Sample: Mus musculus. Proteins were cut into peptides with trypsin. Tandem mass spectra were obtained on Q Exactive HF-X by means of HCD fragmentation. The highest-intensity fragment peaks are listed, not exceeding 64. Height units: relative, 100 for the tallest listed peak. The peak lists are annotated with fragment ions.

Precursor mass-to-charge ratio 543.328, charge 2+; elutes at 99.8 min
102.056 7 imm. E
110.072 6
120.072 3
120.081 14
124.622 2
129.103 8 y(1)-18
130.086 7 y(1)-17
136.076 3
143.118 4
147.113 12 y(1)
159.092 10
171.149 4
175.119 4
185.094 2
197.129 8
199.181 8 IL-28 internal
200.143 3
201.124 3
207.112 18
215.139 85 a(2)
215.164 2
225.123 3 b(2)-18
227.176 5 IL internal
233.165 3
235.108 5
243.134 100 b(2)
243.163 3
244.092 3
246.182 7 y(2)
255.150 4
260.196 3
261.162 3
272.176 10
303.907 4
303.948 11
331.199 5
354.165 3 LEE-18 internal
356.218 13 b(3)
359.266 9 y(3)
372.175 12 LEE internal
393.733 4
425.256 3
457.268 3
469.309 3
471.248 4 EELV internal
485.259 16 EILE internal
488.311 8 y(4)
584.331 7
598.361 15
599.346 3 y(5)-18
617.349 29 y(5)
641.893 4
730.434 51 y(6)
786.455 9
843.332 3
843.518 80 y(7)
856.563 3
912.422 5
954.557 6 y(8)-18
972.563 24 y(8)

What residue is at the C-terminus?
K, that is, lysine.

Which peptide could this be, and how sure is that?
1. LEILEELVK (very strong)

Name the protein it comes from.
Tenascin XB (Tnxb, A0A5F8MPH8), residues 96 to 104 (shared; other genes: 1).